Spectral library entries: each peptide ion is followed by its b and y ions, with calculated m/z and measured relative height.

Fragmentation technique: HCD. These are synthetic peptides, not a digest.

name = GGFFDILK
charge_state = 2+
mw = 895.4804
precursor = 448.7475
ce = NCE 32
MZ	int [%]	Annotation
115.050	12	b2
147.113	27	y1
260.197	38	y2
262.119	9	b3
318.192	2	y5++
373.281	19	y3
391.726	6	y6++
488.308	44	y4
524.214	1	b5
635.376	100	y5
782.445	12	y6

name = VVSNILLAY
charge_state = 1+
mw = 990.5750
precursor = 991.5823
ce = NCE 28
MZ	int [%]	Annotation
182.081	3	y1
199.144	11	b2
253.118	8	y2
286.176	4	b3
400.219	39	b4
479.286	4	y4
513.303	100	b5
626.387	85	b6
739.471	42	b7
810.508	31	b8

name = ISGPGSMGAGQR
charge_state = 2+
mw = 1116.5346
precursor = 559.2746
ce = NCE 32
MZ	int [%]	Annotation
175.119	16	y1
201.123	11	b2
258.145	3	b3
360.199	10	y3
430.706	100	y9++
459.217	56	y10++
488.258	66	y5
502.733	13	y11++
619.298	49	y6
706.330	29	y7
763.352	51	y8
860.404	22	y9
917.426	53	y10
1004.458	62	y11

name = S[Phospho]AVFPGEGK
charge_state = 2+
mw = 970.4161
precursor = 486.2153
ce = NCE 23
MZ	int [%]	Annotation
204.134	5	y2
239.043	3	b2
317.663	4	y6++
338.111	35	b3
367.198	6	y7++
390.198	2	y4
485.180	2	b4
487.251	48	y5
634.320	100	y6
733.388	15	y7
804.425	2	y8